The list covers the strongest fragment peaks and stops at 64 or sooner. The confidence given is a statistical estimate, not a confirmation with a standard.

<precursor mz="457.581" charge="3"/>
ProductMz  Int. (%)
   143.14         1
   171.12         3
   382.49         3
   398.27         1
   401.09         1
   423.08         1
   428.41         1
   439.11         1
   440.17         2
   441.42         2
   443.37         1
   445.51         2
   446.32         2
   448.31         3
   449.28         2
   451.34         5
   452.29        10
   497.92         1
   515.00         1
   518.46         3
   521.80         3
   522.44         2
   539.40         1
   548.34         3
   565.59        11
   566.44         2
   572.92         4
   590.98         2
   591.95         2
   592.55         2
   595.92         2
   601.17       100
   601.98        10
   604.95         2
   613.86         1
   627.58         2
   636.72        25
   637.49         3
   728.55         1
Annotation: y10++ 521.80; y11++ 565.59; y12++ 601.17; y13++ 636.72; b2+ 171.12; y4-H2O+ 451.34; y12-H2O++ 591.95
Interpretation: VAASGNLDSSKPPK (very likely, 90%)
PTMs: none
Bond coverage: 4 of 13
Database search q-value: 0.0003
Protein: Outer envelope pore protein 24, chloroplastic (SELMODRAFT_444863, D8SDI8)
Protein positions: 193-206
Observed mass: 1369.721 Da
Residues whose order the peaks leave open: G5-K14

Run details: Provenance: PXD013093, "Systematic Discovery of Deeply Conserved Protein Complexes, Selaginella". This sample is of Selaginella moellendorffii origin. Sample conditions: run type: fraction series; material: green tissue; extract: native protein extract, size exclusion chromatography; fraction: SEC fraction 04. Digested with trypsin. Analysis was carried out on Orbitrap Fusion Lumos. Fragment masses are of low resolution, good to about 0.5 m/z.